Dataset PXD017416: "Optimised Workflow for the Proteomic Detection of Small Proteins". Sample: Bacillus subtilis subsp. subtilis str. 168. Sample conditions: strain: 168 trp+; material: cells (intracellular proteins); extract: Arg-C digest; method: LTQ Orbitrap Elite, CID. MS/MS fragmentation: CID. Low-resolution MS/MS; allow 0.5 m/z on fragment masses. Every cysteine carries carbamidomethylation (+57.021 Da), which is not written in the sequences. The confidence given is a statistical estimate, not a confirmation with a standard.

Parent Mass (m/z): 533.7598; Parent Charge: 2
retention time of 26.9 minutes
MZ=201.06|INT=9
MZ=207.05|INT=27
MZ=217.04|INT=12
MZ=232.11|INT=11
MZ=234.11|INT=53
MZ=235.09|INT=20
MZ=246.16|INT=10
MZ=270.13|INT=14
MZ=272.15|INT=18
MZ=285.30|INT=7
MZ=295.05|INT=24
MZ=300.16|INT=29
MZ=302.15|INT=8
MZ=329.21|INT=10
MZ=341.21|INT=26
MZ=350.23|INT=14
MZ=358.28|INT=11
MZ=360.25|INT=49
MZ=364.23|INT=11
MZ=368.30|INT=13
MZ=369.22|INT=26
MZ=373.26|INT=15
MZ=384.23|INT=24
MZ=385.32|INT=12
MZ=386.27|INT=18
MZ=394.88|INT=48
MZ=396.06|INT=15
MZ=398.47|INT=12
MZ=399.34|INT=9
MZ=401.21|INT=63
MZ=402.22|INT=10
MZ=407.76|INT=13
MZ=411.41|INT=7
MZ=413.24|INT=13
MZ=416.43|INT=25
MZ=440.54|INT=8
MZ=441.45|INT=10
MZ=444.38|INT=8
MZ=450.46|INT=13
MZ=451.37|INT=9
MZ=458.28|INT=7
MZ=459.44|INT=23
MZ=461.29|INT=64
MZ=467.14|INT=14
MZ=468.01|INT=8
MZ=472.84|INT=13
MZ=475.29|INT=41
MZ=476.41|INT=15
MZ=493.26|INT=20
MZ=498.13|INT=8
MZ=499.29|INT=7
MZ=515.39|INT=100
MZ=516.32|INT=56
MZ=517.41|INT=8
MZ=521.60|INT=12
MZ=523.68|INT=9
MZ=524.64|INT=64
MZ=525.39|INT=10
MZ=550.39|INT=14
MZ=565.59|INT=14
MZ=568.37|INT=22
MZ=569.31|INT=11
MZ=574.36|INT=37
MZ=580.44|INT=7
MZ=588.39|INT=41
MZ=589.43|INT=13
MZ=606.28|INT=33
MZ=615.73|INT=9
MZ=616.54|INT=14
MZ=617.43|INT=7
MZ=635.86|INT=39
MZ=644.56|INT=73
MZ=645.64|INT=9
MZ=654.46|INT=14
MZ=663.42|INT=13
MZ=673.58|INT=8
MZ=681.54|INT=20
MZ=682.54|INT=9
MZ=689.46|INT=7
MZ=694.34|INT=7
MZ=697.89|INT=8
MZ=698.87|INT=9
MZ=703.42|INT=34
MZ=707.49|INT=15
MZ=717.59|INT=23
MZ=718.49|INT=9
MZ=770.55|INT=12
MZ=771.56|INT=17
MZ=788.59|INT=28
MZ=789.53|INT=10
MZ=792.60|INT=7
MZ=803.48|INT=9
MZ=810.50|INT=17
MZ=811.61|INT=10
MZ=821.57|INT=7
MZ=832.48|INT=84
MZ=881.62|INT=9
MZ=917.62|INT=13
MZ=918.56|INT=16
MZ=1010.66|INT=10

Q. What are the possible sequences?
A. SFEELTNAR (0.99)

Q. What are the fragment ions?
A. 832.48 (y7), 461.29 (y4), 524.64 (precursor-H2O 2+), 360.25 (y3), 574.36 (y5), 703.42 (y6), 606.28 (b5), 493.26 (b4), 217.04 (b2-H2O), 364.23 (b3), 246.16 (y2), 444.38 (y4-NH3), 689.46 (b6-H2O), 821.57 (b7)

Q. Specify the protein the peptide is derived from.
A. Uncharacterized oxidoreductase YqkF (yqkF, P54569), residues 225 to 233.

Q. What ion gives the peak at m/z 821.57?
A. m/z 821.57 is identified as b7, representing the first 7 residues (SFEELTN), charge 1+.

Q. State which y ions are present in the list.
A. y2, y3, y4, y5, y6 and y7.

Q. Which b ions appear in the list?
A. b3, b4, b5 and b7.